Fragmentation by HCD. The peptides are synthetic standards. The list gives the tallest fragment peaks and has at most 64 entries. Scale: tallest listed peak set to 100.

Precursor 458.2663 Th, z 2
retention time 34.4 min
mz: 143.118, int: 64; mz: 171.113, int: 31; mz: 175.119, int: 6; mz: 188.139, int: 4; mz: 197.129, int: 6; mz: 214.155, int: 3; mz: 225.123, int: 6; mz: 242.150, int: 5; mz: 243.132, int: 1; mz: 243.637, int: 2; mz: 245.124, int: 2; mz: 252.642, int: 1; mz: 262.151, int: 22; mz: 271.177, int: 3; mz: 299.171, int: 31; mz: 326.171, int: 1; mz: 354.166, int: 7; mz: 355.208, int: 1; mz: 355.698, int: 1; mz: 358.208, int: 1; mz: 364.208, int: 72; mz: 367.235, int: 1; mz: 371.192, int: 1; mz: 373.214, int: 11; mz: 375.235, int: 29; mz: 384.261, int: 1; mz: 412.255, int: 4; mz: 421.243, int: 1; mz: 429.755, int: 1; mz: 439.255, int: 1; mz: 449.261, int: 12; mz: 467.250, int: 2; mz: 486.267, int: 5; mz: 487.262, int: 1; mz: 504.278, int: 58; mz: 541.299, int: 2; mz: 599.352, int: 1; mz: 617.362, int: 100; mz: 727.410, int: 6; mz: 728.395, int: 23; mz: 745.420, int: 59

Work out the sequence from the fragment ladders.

Since the precursor at m/z 458.2663 has charge 2+, its neutral mass is 914.518 Da.

Series: y; read from: C-terminus; start: water plus a proton (19.018):
y1 175.119: +156.101 = R
y2 262.151: +87.032 = S
y3 375.235: +113.084 = L/I
y4 504.278: +129.043 = E
y5 617.362: +113.084 = L/I
y6 745.420: +128.058 = Q
Last y ion to MH+: 170.11 = possibly A + V, or G + L/I (order not shown)

b fragments, read from the N-terminus, starting with one proton (1.007):
b2 171.113: +170.106 = possibly A + V, or G + L/I (order not shown)
b3 299.171: +128.058 = Q
b4 412.255: +113.084 = L/I
b5 541.299: +129.044 = E
Remainder from the last b ion to MH+ minus water: 356.22 = an unassigned stretch

Putting the steps together: {170.106}QLELSR. This is not a full sequence. L is written for L/I.

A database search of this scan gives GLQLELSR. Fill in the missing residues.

170.106: GL, 170.106 by calculation
Its calculated mass is 914.519 Da, and the precursor gives 914.518.

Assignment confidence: 99%
Peak labels: 175.119 is y1 | 262.151 is y2 | 375.235 is y3 | 504.278 is y4 | 252.642 is y4(2+) | 617.362 is y5 | 745.420 is y6 | 373.214 is y6(2+) | 429.755 is y7(2+) | 171.113 is b2 | 299.171 is b3 | 412.255 is b4 | 541.299 is b5 | 245.124 is y2-NH3 | 358.208 is y3-NH3 | 486.267 is y4-H2O | 243.637 is y4-H2O(2+) | 599.352 is y5-H2O | 727.410 is y6-H2O | 728.395 is y6-NH3 | 364.208 is y6-H2O(2+) | 421.243 is y7-NH3(2+) | 143.118 is a2 | 271.177 is a3 | 384.261 is a4 | 449.261 is p-H2O(2+) | 214.155 is int LQ-CO | 225.123 is int LE-H2O | 242.150 is int LQ | 243.132 is int LE | 371.192 is int QLE